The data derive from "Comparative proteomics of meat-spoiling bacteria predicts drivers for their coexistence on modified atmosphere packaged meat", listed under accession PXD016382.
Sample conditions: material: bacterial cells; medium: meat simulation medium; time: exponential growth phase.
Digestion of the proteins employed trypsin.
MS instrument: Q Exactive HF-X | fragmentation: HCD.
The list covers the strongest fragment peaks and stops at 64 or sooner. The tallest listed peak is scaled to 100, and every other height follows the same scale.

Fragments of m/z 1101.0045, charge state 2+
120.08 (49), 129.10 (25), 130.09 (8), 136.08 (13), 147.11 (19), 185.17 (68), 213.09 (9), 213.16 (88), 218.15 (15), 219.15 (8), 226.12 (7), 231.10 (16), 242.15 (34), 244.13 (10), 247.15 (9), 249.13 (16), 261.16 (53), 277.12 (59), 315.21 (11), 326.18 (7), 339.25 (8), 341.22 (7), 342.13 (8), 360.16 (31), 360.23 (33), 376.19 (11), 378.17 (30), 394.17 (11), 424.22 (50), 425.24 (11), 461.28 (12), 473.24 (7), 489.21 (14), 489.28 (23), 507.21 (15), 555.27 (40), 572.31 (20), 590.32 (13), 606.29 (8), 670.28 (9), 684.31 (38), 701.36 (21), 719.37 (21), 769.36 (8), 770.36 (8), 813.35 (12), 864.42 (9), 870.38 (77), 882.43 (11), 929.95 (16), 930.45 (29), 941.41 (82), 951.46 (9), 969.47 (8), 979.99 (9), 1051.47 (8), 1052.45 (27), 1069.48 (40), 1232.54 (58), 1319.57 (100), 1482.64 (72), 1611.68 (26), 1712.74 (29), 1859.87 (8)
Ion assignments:
- 147.11: y1
- 261.16: y2
- 424.22: y3
- 555.27: y4
- 684.31: y5
- 813.35: y6
- 870.38: y7
- 941.41: y8
- 1069.48: y9
- 1232.54: y10
- 1319.57: y11
- 1482.64: y12
- 1611.68: y13
- 1712.74: y14
- 213.16: b2
- 360.23: b3
- 489.28: b4
- 590.32: b5
- 719.37: b6
- 882.43: b7
- 969.47: b8
- 129.10: y1-H2O
- 130.09: y1-NH3
- 244.13: y2-NH3
- 1051.47: y9-H2O
- 1052.45: y9-NH3
- 572.31: b5-H2O
- 701.36: b6-H2O
- 864.42: b7-H2O
- 951.46: b8-H2O
- 185.17: a2
- 461.28: a4
- 213.09: int ET-H2O
- 219.15: int VF-CO
- 231.10: int ET
- 247.15: int VF
- 249.13: int FE-CO
- 277.12: int FE
- 360.16: int FET-H2O
- 376.19: int VFE
- 378.17: int FET
- 394.17: int TEY
- 120.08: imm(F)
- 136.08: imm(Y)
Ranked matches:
1. LVFETEYSYQAGEEMYNK [0.99]
PTMs: none
Cleavages seen: 16 of 17
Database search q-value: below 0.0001
Species: Carnobacterium divergens
Neutral mass: 2199.994 Da